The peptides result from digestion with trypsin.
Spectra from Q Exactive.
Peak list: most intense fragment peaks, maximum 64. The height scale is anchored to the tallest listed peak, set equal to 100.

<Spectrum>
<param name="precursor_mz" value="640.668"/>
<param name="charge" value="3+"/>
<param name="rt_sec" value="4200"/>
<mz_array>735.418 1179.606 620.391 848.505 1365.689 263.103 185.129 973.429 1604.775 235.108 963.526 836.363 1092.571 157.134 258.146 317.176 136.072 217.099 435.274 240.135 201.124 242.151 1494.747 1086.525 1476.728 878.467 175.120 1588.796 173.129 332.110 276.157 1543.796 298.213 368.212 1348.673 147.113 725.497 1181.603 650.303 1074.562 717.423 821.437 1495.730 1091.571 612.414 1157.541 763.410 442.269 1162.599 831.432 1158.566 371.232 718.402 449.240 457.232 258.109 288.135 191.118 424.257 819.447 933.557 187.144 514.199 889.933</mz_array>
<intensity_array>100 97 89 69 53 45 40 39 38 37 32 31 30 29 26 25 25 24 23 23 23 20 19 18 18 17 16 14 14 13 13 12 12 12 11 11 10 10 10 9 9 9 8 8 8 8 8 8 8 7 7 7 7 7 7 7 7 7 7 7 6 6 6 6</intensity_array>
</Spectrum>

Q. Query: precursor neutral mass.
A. 1918.982 Da = 3 × (m/z − 1.00728).

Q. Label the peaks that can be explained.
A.
157.134 a2
175.120 y1
185.129 b2
242.151 int LQ
258.109 int QE
298.213 b3
332.110 int SED
368.212 y6^2+
435.274 y3
620.391 y5
718.402 y6-17
735.418 y6
848.505 y7
963.526 y8
1074.562 y9-18
1092.571 y9
1179.606 y10
1348.673 y11-17
1365.689 y11
1476.728 y12-18
1494.747 y12
1604.775 y13-18

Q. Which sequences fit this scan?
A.
1. LALQEWSEDLN(+0.98)GKFLR	99%

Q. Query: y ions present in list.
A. y1, y3, y5, y6, y7, y8, y9, y10, y11 and y12.

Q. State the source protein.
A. Sepiapterin reductase family protein (CAALFM_C104430CA, A0A1D8PDA0), residues 227 to 242.